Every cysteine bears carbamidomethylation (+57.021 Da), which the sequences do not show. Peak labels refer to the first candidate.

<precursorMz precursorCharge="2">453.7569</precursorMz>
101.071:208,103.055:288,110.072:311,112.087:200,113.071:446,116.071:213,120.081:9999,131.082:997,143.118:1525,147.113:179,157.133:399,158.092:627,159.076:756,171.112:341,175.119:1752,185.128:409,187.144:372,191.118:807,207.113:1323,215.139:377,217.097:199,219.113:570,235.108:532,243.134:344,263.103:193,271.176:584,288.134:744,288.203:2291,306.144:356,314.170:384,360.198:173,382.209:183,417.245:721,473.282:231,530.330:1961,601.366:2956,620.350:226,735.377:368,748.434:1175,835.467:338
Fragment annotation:
ion	m/z
y1	175.119
y2	288.203
y3	417.245
y4	530.330
y5	601.366
y6	748.434
y7	835.467
b2	159.076
b3	306.144
y1-NH3	158.092
y2-NH3	271.176
b3-H2O	288.134
a2	131.082
int(AL-CO)	157.133
int(AL)	185.128
int(FA-CO)	191.118
int(SF-CO)	207.113
int(LE-CO)	215.139
int(SF-H2O)	217.097
int(FA)	219.113
int(SF)	235.108
int(LE)	243.134
int(ALE)	314.170
immonium R-NH3	112.087
immonium F	120.081
Possible identities: {"ASFALELR": "99%"}
PTMs: none
Formula: C41H67N11O12
Mass error: +2.4 ppm
Intensity explained: 85%
Protein match: ATPase (Synpcc7942_0947, Q31PP2)
Measured neutral mass: 905.499 Da
Order not shown by the fragments: none
Apparently also in the isolation window: GIDFLQGR, charge 2, m/z 453.25; its peaks: b2 171.112, y3 360.198, y4 473.282, y5 620.350, y6 735.377

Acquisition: organism=Synechococcus elongatus PCC 7942 = FACHB-805. The digesting enzyme was trypsin. Data acquired on Q Exactive.